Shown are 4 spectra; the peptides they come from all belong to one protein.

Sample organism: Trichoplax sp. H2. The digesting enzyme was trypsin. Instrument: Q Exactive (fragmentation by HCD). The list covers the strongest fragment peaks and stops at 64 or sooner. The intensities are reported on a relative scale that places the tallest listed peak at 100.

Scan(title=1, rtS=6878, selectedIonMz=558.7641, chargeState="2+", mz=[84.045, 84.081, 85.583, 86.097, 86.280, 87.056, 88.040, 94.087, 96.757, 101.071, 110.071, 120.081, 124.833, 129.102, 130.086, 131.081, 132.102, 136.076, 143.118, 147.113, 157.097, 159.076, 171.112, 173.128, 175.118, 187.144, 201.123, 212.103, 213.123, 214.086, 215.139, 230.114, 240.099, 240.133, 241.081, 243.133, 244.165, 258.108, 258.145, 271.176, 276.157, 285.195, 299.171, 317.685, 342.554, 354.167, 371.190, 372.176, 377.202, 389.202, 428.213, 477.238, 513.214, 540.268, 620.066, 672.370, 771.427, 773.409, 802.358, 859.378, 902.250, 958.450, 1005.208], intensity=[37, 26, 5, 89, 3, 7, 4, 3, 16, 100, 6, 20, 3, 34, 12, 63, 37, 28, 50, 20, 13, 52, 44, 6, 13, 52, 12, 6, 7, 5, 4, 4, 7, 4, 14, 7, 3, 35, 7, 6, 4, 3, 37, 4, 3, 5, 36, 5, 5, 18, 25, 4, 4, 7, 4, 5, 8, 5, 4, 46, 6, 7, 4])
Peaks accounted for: y1 +K = 147.113 | y2 +E = 276.157 | y3 +T = 377.202 | y4 +Y = 540.268 | y6 +FD = 802.358 | y7 +G = 859.378 | y8 +V = 958.450 | b2 +SA = 159.076 | b3 +V = 258.145 | y1-H2O = 129.102 | y1-NH3 = 130.086 | b3-H2O = 240.133 | a2 = 131.081 | Imm-E-H2O = 84.045 | Imm-K-NH3 = 84.081 | Imm-D = 88.040 | Imm-F = 120.081 | Imm-Y = 136.076
First choice: SAVGFDYTEK (confidence 0.99)

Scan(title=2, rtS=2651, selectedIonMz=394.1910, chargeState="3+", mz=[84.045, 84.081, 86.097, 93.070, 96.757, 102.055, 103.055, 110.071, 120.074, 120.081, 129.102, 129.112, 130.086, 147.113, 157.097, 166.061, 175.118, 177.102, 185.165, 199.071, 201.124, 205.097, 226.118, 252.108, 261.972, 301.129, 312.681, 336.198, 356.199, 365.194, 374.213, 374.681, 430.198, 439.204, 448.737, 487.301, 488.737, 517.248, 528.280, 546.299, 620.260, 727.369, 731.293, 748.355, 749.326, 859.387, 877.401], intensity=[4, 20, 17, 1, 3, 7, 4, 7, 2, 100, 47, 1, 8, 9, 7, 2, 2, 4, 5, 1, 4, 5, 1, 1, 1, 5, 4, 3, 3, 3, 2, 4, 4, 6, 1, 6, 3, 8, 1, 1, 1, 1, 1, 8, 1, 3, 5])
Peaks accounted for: y1 +K = 147.113 | y4 +RQD = 546.299 | y6 +SD = 748.355 | y6²⁺ = 374.681 | y7 +E = 877.401 | y7²⁺ = 439.204 | y8²⁺ +V = 488.737 | y9²⁺ +G = 517.248 | b2 +FG = 205.097 | y1-H2O = 129.102 | y1-NH3 = 130.086 | y7-H2O = 859.387 | y7-H2O²⁺ = 430.198 | a2 = 177.102 | internal GV = 157.097 | Imm-E-H2O = 84.045 | Imm-K-NH3 = 84.081 | Imm-E = 102.055 | Imm-F = 120.081 | Imm-R = 129.112
First choice: FGVESDRQDK (confidence 0.99)

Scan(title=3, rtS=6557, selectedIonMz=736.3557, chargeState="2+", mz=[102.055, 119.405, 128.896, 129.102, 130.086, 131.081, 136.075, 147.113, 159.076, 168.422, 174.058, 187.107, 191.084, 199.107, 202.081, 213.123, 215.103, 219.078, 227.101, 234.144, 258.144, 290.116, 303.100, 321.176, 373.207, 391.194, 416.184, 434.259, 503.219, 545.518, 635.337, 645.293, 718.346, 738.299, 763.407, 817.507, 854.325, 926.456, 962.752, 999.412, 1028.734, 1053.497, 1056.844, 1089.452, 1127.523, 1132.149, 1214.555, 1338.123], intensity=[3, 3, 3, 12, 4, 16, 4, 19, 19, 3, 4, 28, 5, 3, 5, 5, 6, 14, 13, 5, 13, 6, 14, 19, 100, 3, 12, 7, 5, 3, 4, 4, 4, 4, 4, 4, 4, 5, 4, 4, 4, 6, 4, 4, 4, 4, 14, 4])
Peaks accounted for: y1 +K = 147.113 | y3 +PE = 373.207 | y5 +YV = 635.337 | y6 +Q = 763.407 | y7 +Y = 926.456 | y9 +NS = 1127.523 | y10 +S = 1214.555 | b2 +SA = 159.076 | b3 +V = 258.144 | y1-H2O = 129.102 | y1-NH3 = 130.086 | a2 = 131.081 | internal VS = 187.107 | internal PE-CO = 199.107 | internal SN = 202.081 | internal PE = 227.101 | internal QYV = 391.194 | Imm-E = 102.055 | Imm-Y = 136.075
First choice: SAVSNSYQYVPEK (confidence 0.99)

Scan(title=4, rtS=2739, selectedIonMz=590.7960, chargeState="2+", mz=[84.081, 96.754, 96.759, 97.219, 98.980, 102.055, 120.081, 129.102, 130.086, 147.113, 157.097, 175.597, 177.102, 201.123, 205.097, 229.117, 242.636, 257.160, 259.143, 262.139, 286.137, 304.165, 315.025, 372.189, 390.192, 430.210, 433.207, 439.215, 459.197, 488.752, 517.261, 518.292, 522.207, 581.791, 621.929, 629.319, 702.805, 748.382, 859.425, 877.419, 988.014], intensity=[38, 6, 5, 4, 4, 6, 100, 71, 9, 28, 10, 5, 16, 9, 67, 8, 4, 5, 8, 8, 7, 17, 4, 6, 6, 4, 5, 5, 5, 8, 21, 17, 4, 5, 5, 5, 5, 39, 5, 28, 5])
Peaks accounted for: y1 +K = 147.113 | y2 +D = 262.139 | y4 +KQ = 518.292 | y6 +TE = 748.382 | y7 +E = 877.419 | y7²⁺ = 439.215 | y8²⁺ +V = 488.752 | y9²⁺ +G = 517.261 | b2 +FG = 205.097 | b3 +V = 304.165 | b4 +E = 433.207 | y1-H2O = 129.102 | y1-NH3 = 130.086 | y3-H2O = 372.189 | y5-H2O = 629.319 | y7-H2O²⁺ = 430.210 | a2 = 177.102 | parent-H2O²⁺ = 581.791 | internal GV = 157.097 | internal VE-CO = 201.123 | internal VE = 229.117 | internal KQ = 257.160 | internal GVE = 286.137 | Imm-K-NH3 = 84.081 | Imm-E = 102.055 | Imm-F = 120.081
First choice: FGVETEKQDK (confidence 0.99)

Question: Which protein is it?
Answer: Src substrate cortactin (TRIADDRAFT_21918, B3RT04, Trichoplax adhaerens).

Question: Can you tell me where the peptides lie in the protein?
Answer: SAVSNSYQYVPEK (98-110), SAVGFDYTEK (172-181), FGVETEKQDK (273-282), FGVESDRQDK (310-319).

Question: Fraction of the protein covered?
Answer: 43 of 321 residues, which is 13%.